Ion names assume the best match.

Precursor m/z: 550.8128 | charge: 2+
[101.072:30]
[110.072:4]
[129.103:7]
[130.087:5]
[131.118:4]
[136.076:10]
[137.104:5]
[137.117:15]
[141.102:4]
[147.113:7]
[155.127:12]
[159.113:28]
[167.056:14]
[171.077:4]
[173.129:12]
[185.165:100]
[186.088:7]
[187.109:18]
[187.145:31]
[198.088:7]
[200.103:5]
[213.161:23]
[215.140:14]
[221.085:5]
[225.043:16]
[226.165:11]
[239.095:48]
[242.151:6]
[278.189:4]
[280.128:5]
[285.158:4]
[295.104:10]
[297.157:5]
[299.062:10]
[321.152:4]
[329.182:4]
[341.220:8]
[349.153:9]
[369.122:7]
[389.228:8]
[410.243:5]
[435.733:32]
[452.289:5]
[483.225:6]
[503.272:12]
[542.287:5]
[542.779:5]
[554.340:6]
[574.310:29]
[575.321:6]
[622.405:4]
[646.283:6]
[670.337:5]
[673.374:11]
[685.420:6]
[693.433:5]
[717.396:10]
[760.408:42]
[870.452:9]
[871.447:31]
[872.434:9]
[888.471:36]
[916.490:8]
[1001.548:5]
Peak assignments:
* 101.072 = immonium Q
* 136.076 = immonium Y
* 137.117 = y1-H2O+
* 155.127 = y1+
* 159.113 = internal-SV-CO
* 185.165 = a2+
* 186.088 = internal-AN
* 187.109 = internal-SV
* 213.161 = b2+
* 226.165 = y2+
* 242.151 = internal-IQ
* 285.158 = internal-VAN
* 329.182 = internal-IQS
* 341.220 = b3+
* 349.153 = internal-ANY
* 389.228 = y3+
* 410.243 = b4-H2O+
* 435.733 = y8-H2O++
* 503.272 = y4+
* 574.310 = y5+
* 673.374 = y6+
* 760.408 = y7+
* 870.452 = y8-H2O+
* 871.447 = y8-NH3+
* 888.471 = y8+
* 1001.548 = y9+
Peptide: VIQSVANYAK(+8) (confidence 99%)
Modified residues: a heavy SILAC label on K10; Chemical formula: C43[13C]6H81N11[15N]2O15; Calculated mass: 1099.6117 Da; Share of listed intensity explained: 61%; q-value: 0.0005; Source protein: Cyclin-G-associated kinase (GAK, O14976); Protein positions: 396-405; Taxon: Homo sapiens; Observed mass: 1099.611 Da; Order taken from the database: none

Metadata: Source organism: Homo sapiens. Sample conditions: strain: MKN-74; material: cells; health: stomach cancer; fraction: fraction 7. Protease: trypsin. Instrument = Q Exactive; fragmentation = HCD.